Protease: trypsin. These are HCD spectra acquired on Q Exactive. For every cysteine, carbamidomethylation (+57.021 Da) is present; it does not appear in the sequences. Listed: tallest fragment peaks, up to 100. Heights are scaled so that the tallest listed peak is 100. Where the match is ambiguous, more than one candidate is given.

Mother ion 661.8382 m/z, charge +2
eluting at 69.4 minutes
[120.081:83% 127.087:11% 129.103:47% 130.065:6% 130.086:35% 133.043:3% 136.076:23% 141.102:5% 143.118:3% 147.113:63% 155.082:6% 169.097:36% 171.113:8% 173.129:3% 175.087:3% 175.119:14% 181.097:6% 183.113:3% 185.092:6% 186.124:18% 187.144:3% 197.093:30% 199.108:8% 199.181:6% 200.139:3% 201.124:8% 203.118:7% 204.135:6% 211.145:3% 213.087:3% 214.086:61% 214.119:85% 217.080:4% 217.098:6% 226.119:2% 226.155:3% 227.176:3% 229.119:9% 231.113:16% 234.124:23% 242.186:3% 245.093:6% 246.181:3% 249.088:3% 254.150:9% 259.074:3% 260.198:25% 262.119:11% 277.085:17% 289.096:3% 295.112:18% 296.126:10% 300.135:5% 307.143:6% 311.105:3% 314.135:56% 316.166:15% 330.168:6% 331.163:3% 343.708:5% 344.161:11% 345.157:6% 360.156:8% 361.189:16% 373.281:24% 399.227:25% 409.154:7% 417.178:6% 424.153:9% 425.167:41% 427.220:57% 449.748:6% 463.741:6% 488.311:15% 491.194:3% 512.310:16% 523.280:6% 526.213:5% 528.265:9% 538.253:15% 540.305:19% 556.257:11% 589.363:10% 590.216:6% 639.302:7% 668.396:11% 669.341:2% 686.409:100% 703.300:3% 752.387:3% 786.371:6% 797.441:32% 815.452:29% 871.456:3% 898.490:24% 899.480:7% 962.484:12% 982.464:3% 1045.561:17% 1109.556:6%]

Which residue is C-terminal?
Residue: lysine (K).

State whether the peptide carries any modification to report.
The answer is yes: oxidation on M4.

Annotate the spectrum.
147.113 → y1 +K
260.198 → y2 +L
373.281 → y3 +L
488.311 → y4 +D
686.409 → y6 +PT
343.708 → y6^2
815.452 → y7 +E
962.484 → y8 +M[Oxidation]
1109.556 → y9 +F
214.119 → b2 +VN
361.189 → b3 +F
129.103 → y1-H2O
130.086 → y1-NH3
242.186 → y2-H2O
668.396 → y6-H2O
797.441 → y7-H2O
399.227 → y7-H2O^2
898.490 → y8-CH4SO
1045.561 → y9-CH4SO
197.093 → b2-NH3
344.161 → b3-NH3
491.194 → b4-NH3
186.124 → a2
171.113 → PT-CO internal
181.097 → PT-H2O internal
199.108 → PT internal
199.181 → LL-CO internal
201.124 → DL-CO internal
217.080 → TD internal
227.176 → LL internal
229.119 → DL internal
234.124 → NF-CO internal
259.074 → M[Oxidation]E-H2O internal
262.119 → NF internal
277.085 → M[Oxidation]E internal
295.112 → FM[Oxidation] internal
296.126 → PTD-H2O internal
314.135 → PTD internal
330.168 → TDL internal
409.154 → NFM[Oxidation] internal
424.153 → FM[Oxidation]E internal
427.220 → PTDL internal
540.305 → PTDLL internal
120.081 → immonium F

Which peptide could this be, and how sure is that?
VNFM[Oxidation]EPTDLLK (99%)

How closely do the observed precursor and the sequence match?
Against the calculated m/z of 661.8367, the error is +2.3 ppm.

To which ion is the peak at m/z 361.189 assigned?
You are looking at b3 at m/z 361.189, which corresponds to the first 3 residues (VNF), charge 1+.

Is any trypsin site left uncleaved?
Missed cleavages: none.

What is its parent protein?
Uncharacterized protein (TDE_1327, Q73N29), residues 296 to 306.